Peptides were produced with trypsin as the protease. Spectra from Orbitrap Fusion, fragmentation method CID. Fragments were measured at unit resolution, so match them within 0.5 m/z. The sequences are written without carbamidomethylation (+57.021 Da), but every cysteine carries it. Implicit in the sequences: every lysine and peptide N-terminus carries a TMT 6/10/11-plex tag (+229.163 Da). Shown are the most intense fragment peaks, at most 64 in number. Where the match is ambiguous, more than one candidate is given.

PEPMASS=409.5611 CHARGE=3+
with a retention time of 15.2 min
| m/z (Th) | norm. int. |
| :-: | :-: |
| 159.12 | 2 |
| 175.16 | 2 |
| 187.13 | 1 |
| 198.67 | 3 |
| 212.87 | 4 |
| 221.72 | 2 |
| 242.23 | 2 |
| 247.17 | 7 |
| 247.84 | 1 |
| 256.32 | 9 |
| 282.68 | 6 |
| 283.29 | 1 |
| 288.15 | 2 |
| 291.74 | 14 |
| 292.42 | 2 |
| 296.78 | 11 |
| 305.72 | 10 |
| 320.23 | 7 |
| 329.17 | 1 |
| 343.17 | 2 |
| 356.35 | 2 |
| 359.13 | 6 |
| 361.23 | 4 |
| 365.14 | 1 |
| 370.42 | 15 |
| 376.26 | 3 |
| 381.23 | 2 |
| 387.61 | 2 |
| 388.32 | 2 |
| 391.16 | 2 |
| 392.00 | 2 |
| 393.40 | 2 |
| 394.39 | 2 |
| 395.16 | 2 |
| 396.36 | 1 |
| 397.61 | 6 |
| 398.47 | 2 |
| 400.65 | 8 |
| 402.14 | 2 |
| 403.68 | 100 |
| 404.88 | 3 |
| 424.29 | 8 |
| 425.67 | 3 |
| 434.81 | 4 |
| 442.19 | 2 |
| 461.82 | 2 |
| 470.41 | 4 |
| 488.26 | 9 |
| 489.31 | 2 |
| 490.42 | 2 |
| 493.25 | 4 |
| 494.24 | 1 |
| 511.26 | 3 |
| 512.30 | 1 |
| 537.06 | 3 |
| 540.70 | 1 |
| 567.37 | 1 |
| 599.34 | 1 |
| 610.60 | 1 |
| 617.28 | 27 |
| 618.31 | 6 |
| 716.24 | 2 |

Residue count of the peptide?
Number of residues: 9.

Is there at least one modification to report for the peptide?
Negative.

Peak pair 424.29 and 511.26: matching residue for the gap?
The spacing comes out at 86.97. That corresponds to serine (S), residue mass 87.03.

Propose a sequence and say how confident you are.
1. GHSVEEALR (99%)

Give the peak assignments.
403.68 (parent-H2O(3+)) | 617.28 (y5) | 370.42 (b5(2+)) | 296.78 (b4-H2O(2+)) | 305.72 (b4(2+)) | 256.32 (b3(2+)) | 488.26 (y4) | 424.29 (b2) | 618.31 (y5 isotope) | 493.25 (b3-H2O) | 434.81 (b6(2+)) | 511.26 (b3) | 489.31 (y4 isotope) | 175.16 (y1) | 494.24 (b3-H2O isotope) | 512.30 (b3 isotope)